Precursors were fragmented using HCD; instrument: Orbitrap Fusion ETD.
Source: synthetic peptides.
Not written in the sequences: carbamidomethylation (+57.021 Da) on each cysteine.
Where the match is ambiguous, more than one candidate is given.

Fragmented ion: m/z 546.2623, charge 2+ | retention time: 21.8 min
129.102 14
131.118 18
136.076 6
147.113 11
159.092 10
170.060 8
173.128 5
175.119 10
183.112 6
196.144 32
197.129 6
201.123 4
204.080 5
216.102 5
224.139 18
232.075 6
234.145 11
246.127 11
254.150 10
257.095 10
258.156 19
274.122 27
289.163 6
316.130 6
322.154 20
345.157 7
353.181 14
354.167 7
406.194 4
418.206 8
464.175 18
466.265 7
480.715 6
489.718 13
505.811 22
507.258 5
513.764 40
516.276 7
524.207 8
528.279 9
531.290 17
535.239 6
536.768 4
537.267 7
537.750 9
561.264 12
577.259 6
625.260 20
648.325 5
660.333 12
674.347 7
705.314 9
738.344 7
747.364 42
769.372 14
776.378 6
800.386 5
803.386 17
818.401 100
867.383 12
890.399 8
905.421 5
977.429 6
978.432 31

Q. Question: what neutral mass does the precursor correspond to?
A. 1090.510 Da, the result of (m/z minus 1.00728) times 2.

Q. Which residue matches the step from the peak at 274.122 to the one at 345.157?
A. They sit 71.035 apart, and that matches alanine (A) (residue mass 71.037).

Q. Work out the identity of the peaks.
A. 175.12 y1 | 204.08 int(CA-CO) | 232.08 int(CA) | 246.13 a2 | 274.12 b2 | 289.16 y2 | 322.15 y5-NH3++ | 345.16 b3 | 418.21 y3 | 480.72 y8-H2O++ | 489.72 y8++ | 531.29 y4 | 537.75 prec-NH3++ | 660.33 y5 | 747.36 y6 | 800.39 y7-H2O | 818.40 y7 | 978.43 y8

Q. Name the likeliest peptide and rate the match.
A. ICASEIENR (prob. 0.99)

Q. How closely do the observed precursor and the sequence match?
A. Theoretical m/z 546.2611; mass error +2.1 ppm.